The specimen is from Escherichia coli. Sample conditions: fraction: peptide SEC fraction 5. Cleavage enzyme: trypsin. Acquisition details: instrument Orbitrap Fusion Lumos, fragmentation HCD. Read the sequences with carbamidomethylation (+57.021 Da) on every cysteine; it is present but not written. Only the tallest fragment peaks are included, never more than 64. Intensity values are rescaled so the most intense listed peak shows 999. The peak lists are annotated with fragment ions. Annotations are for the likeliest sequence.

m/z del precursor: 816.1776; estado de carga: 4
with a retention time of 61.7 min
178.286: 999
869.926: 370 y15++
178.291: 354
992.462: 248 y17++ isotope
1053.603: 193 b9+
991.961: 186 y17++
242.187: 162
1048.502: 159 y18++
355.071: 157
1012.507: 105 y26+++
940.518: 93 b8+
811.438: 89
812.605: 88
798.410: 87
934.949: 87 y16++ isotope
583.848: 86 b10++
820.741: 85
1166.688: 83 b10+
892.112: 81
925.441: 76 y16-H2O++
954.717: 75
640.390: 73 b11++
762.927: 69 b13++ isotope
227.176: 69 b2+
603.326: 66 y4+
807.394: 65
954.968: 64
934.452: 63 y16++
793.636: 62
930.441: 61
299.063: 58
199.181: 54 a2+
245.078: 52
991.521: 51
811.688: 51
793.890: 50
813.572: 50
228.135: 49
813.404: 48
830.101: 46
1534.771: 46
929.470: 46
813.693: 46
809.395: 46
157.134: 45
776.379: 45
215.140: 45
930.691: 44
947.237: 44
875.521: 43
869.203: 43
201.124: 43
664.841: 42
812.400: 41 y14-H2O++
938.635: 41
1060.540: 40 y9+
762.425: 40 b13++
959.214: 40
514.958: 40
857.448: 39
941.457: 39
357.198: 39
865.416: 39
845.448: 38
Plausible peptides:
1) LLLEKPDMLLLDEPTN(deam)HLDAESVAWLER | 80%
Measured neutral mass: 3260.681 Da